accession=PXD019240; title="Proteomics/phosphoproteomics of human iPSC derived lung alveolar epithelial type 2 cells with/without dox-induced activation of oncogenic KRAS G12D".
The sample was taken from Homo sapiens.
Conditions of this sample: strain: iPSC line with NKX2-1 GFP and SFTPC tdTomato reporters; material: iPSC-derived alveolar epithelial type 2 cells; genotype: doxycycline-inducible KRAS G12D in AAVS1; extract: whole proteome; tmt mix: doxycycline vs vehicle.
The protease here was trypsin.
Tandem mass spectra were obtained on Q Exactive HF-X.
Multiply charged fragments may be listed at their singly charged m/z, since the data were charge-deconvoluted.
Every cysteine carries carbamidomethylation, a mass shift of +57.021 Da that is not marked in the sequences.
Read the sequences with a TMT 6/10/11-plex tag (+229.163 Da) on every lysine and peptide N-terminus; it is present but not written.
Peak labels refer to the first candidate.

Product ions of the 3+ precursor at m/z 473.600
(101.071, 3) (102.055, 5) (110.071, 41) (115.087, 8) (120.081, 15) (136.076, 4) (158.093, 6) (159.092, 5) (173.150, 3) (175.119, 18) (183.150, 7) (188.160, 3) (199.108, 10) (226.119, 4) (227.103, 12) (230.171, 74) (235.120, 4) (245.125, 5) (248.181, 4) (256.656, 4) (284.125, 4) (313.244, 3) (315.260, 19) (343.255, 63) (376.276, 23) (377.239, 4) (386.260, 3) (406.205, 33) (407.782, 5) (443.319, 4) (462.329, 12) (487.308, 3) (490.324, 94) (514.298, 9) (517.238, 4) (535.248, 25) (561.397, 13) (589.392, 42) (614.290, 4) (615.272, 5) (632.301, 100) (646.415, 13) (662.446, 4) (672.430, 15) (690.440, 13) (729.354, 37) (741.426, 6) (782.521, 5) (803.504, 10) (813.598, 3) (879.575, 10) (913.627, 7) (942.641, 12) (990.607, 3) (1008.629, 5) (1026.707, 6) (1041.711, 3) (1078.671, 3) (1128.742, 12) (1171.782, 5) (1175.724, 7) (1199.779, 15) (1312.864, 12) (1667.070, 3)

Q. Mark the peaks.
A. 175.12 y1, 406.21 y4, 535.25 y5, 632.30 y6, 729.35 y7, 343.26 b1, 490.32 b2, 589.39 b3, 690.44 b4, 158.09 y1-17, 245.13 y2-17, 517.24 y5-18, 614.29 y6-18, 615.27 y6-17, 672.43 b4-18, 315.26 a1, 462.33 a2, 561.40 a3, 662.45 a4, 199.11 internal TP, 227.10 internal PE, 284.13 internal PEG, 102.06 immonium E, 120.08 immonium F, 230.17 intact tag

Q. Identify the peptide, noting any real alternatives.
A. LFVTPPEGSSR
Confidence in the match: secure
Other contenders: none close

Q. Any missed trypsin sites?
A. None were missed.

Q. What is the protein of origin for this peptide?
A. Ensconsin (MAP7, Q14244), residues 274 to 284.

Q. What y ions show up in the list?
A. y1, y4, y5, y6 and y7.

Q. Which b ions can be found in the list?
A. b1, b2, b3 and b4.